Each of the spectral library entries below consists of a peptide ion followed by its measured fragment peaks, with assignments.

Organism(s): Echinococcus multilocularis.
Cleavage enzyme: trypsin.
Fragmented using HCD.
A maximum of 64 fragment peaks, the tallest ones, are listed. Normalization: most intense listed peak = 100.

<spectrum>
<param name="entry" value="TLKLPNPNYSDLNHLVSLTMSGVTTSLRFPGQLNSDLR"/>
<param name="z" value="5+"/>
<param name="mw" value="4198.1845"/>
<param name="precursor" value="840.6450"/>
<mz_array>288.203 301.113 301.151 302.658 343.234 400.182 438.308 456.318 538.215 595.799 604.306 607.756 651.307 651.841 657.296 667.417 708.392 709.384 717.382 751.907 758.333 798.371 802.432 831.435 834.938 844.448 847.457 852.955 860.959 902.486 910.490 911.467 931.001 932.490 936.978 945.003 954.004 964.486 965.506 974.516 999.521 1001.540 1002.531 1010.541 1011.530 1040.038 1052.066 1053.551 1061.066 1081.545 1090.557 1128.570 1146.588 1189.599 1190.598 1198.620 1214.496 1215.598 1316.680 1317.629 1318.652 1364.662 1417.696 1419.686</mz_array>
<intensity_array>86 5 4 9 10 5 10 40 6 5 10 8 6 5 8 11 16 5 6 32 6 9 51 5 6 8 7 100 8 20 17 11 31 5 4 11 9 5 10 34 10 7 4 13 5 11 13 6 9 5 6 5 6 5 36 7 5 6 7 6 7 6 13 5</intensity_array>
<ion>"y(2)" "" "" "y(5)++" "b(3)" "" "b(4)-H2O" "b(4)" "" "" "y(5)" "" "" "" "" "b(6)" "y(12)++" "" "y(6)" "y(13)++" "" "" "y(14)++" "" "" "y(15)-NH3++" "" "y(15)++" "b(15)++" "" "b(16)++" "" "y(17)++" "" "" "b(17)-H2O++" "b(17)++" "" "y(18)-H2O++" "y(18)++" "y(9)" "b(18)-H2O++" "" "b(18)++" "" "y(19)++" "b(19)-H2O++" "y(29)+++" "b(19)++" "y(20)-H2O++" "y(20)++" "y(10)-H2O" "y(10)" "b(22)-H2O++" "" "b(22)++" "" "" "" "" "" "" "" ""</ion>
</spectrum>
Chance of being right: 99%

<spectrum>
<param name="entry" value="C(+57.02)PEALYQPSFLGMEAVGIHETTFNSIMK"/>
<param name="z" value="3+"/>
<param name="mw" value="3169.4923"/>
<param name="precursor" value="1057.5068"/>
<mz_array>227.103 241.064 258.090 278.153 292.130 298.140 302.640 314.145 332.162 369.122 370.107 387.133 411.224 415.198 417.252 430.176 440.160 441.144 445.245 448.257 458.170 478.269 502.263 526.235 543.258 554.228 571.255 574.285 592.316 604.290 613.302 682.320 689.303 706.317 734.318 741.420 751.347 762.352 833.389 862.377 894.428 932.468 933.451 941.478 942.468 989.479 1004.572 1005.563 1009.461 1070.520 1155.074 1207.575 1210.086 1247.715 1248.691 1338.610 1377.687 1429.681 1476.729 1547.794 1576.754 1676.818 1864.860 1865.864</mz_array>
<intensity_array>20 14 33 29 18 44 15 17 20 9 19 96 20 9 13 14 11 24 9 12 100 11 11 10 34 12 60 9 15 13 13 10 9 11 22 14 10 12 17 31 10 12 12 20 11 10 14 9 19 25 38 42 10 16 9 9 48 10 15 14 13 9 10 16</intensity_array>
<ion>"PE internal" "" "b(2)" "y(2)" "YQ internal" "PEA internal" "" "" "PSF internal" "b(3)-H2O" "" "b(3)" "PEAL internal" "" "" "a(4)" "b(4)-H2O" "" "PSFL internal" "" "b(4)" "y(4)" "LYQP internal" "" "a(5)" "" "b(5)" "PEALY internal" "y(5)" "y(10)++" "" "" "" "" "b(6)" "" "" "" "" "b(7)" "" "" "" "y(8)" "" "y(18)++" "" "" "" "y(9)" "y(21)++" "y(10)" "y(22)-H2O++" "" "" "b(24)-NH3++" "y(12)" "" "" "y(14)" "" "y(15)" "" ""</ion>
</spectrum>
Chance of being right: 99%